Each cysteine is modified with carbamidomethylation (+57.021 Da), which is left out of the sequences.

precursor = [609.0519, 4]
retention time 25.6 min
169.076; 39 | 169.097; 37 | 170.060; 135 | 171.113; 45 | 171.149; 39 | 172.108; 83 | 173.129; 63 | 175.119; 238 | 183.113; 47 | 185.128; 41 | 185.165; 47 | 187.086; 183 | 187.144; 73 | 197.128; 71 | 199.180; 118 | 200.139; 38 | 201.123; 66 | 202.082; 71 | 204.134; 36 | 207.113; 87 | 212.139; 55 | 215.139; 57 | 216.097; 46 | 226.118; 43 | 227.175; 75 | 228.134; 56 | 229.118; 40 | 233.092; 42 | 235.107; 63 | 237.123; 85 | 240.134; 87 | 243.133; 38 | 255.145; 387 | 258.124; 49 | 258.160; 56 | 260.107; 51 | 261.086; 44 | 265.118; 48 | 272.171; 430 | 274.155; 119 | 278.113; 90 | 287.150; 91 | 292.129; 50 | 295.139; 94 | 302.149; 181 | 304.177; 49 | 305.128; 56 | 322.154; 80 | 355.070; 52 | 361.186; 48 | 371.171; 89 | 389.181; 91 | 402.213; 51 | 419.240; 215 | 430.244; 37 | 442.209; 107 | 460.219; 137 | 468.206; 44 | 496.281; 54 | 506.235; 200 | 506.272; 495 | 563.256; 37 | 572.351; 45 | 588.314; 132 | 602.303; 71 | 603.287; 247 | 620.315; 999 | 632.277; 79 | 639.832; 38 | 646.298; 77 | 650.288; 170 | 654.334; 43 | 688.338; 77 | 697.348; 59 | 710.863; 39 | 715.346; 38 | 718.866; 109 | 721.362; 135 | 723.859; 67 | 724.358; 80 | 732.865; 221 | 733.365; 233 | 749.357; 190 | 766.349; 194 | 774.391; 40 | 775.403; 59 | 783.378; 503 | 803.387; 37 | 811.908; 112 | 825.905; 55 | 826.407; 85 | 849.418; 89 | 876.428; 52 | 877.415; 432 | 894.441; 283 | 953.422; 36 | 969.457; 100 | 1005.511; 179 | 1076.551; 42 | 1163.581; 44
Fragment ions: 175.119 = y1; 272.171 = y2; 419.240 = y3; 506.272 = y4; 620.315 = y5; 783.378 = y6; 969.457 = y7; 304.177 = b2; 506.235 = b4; 563.256 = b5; 650.288 = b6; 749.357 = b7; 877.415 = b8; 1005.511 = b9; 697.348 = b13²⁺; 732.865 = b14²⁺; 825.905 = b15²⁺; 255.145 = y2-NH3; 402.213 = y3-NH3; 602.303 = y5-H2O; 603.287 = y5-NH3; 302.149 = y5-NH3²⁺; 766.349 = y6-NH3; 287.150 = b2-NH3; 632.277 = b6-H2O; 688.338 = b13-H2O²⁺; 723.859 = b14-H2O²⁺; 724.358 = b14-NH3²⁺; 721.362 = a7; 849.418 = a8; 200.139 = int VQ-CO; 202.082 = int NS; 207.113 = int FS-CO; 228.134 = int VQ; 235.107 = int FS; 258.124 = int AW; 278.113 = int YN; 292.129 = int GFS; 389.181 = int PGFS; 430.244 = int KPGF; 460.219 = int PGFSA; 646.298 = int PGFSAW; 733.365 = b14²⁺ M+1; 826.407 = b15²⁺ M+1
Ranked matches:
1) FRSDGSVQKPGFSAWYNSFPR: near certain, 99%
Mods: none | Formula: C112H157N31O31 | Theoretical neutral mass: 2432.1662 Da | Precursor error: +5.1 ppm | Explained intensity: 66% | Backbone bonds with an ion: 15 of 20 | Order taken from the database: F1-R2, S3-D4, P10-S13

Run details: Digestion enzyme: trypsin. The peptide ions were fragmented by HCD; the mass spectrometer was Q Exactive.